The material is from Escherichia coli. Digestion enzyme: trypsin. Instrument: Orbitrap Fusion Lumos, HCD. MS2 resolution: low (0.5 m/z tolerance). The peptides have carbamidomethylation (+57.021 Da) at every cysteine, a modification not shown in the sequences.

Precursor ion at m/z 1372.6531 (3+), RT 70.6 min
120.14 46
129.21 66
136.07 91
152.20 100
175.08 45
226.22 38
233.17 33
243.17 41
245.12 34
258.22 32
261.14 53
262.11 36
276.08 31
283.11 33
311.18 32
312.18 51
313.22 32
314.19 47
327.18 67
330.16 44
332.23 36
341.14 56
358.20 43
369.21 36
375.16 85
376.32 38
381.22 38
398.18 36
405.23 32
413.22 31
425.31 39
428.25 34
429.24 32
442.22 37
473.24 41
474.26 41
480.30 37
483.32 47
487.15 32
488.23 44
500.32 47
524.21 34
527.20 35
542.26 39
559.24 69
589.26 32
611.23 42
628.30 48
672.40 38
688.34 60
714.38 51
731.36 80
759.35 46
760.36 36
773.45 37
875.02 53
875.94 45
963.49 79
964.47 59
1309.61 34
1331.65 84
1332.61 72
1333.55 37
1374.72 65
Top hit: AADNKKPVNSW[Dioxidation]TCEDFLAVDESFQPTAVGFAEALNNK - 35%
Fragment matches: 120.14 = Imm-F | 261.14 = y(2) | 375.16 = y(3) | 488.23 = y(4) | 559.24 = y(5) | 628.30 = b(6) | 688.34 = y(6) | 759.35 = y(7) | 875.02 = b(15)++ | 963.49 = y(9) | 964.47 = y(9) M+1 | 1331.65 = y(13) | 1332.61 = y(13) M+1